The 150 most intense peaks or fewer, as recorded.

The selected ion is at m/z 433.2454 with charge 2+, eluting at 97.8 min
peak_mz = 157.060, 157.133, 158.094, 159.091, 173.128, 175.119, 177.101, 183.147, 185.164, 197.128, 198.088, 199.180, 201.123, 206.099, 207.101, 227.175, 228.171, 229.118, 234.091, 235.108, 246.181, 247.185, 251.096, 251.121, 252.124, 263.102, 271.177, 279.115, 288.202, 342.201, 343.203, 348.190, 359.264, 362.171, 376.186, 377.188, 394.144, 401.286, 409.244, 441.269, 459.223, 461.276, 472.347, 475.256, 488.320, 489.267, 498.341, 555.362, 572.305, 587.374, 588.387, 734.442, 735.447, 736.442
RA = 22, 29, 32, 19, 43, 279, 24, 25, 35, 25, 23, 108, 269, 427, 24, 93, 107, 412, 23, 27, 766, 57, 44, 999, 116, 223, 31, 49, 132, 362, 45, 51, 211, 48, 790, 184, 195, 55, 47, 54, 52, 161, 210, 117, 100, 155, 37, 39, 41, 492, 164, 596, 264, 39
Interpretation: MFDLIVK
Match probability: 99%
Modifications: none
Chemical formula: C41H68N8O10S
Theoretical neutral mass: 864.4779 Da
Explained intensity: 76%
Bonds covered: 5 of 6
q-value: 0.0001
From protein: Cytosine deaminase, putative (SPO2806, Q5LPP2)
Observed mass: 864.476 Da
Residues the ladder does not order: V6-K7
Fragment matches: 251.121: a2, 376.186: internal-FDL, 246.181: y2, 734.442: y6, 587.374: y5, 229.118: internal-DL, 342.201: internal-DLI, 201.123: internal-DL-28, 735.447: y6 iso1, 263.102: internal-FD, 359.264: y3, 472.347: y4, 394.144: b3, 377.188: internal-FDL iso1, 489.267: internal-FDLI, 252.124: a2 iso1, 199.180: internal-LI-28, 228.171: y2-18, 227.175: internal-LI, 247.185: y2 iso1, 441.269: internal-DLIV, 279.115: b2, 343.203: internal-DLI iso1, 235.108: internal-FD-28

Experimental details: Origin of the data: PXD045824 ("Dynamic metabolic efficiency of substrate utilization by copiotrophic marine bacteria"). Species listed for the study: Alteromonas macleodii and Ruegeria pomeroyi DSS-3. The digest was prepared with trypsin. Instrument used: Orbitrap Fusion.